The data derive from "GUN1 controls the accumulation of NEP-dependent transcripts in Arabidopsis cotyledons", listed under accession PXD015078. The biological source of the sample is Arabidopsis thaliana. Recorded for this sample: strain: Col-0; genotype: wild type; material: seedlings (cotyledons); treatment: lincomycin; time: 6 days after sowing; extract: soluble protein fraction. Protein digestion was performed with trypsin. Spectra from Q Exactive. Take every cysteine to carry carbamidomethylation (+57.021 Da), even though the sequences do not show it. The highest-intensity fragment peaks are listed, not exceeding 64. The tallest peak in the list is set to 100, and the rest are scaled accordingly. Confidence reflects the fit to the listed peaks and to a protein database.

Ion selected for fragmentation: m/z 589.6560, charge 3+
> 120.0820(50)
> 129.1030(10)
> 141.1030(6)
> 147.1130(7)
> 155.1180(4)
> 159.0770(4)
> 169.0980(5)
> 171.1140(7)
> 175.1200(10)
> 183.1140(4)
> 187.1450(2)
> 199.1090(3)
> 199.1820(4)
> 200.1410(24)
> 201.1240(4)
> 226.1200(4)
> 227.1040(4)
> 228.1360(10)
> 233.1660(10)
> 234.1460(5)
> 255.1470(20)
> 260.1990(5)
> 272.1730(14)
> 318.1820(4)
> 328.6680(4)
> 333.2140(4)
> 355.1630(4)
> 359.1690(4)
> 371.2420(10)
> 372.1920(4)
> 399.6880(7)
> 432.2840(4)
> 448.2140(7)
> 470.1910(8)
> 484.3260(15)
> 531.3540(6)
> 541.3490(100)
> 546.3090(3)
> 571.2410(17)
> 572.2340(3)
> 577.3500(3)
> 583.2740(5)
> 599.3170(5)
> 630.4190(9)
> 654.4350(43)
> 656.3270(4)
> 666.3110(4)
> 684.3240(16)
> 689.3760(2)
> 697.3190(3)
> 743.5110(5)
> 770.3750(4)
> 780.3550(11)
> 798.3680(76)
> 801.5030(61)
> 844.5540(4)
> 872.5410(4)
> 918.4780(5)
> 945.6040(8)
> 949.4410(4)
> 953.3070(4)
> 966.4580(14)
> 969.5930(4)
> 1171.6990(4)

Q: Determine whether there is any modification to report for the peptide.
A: No, there is none to report.

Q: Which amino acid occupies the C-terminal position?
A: It is arginine (R).

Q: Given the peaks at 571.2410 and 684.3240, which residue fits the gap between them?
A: The observed gap, 113.0830, agrees with the residue mass of leucine or isoleucine (L/I), 113.0841.

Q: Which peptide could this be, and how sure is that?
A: TPQEDINPAFIGLVPR (high)

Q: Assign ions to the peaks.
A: F immonium = 120.0820 | internal PA-CO = 141.1030 | internal PA = 169.0980 | a2+ = 171.1140 | y1+ = 175.1200 | b2+ = 199.1090 | internal IN-CO = 200.1410 | internal PQ = 226.1200 | internal IN = 228.1360 | y2-NH3+ = 255.1470 | y2+ = 272.1730 | internal FIG = 318.1820 | internal PQE = 355.1630 | y3+ = 371.2420 | internal PQED = 470.1910 | y4+ = 484.3260 | y5+ = 541.3490 | b5+ = 571.2410 | internal PQEDI = 583.2740 | y6+ = 654.4350 | a6+ = 656.3270 | b6-H2O+ = 666.3110 | b6+ = 684.3240 | internal PQEDIN = 697.3190 | a7+ = 770.3750 | b7-H2O+ = 780.3550 | b7+ = 798.3680 | y7+ = 801.5030 | y8+ = 872.5410 | b9+ = 966.4580 | y9+ = 969.5930

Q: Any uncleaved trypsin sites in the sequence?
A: None were missed.

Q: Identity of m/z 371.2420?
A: Identity of m/z 371.2420: y3+ - the last 3 residues (VPR), charge 1+.

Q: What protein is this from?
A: (thale cress) hypothetical protein (AT9943_LOCUS18922, A0A7G2FBZ1), residues 243 to 258; the same sequence is also encoded elsewhere (other genes: 1).

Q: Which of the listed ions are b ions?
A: b2, b5, b6, b7 and b9.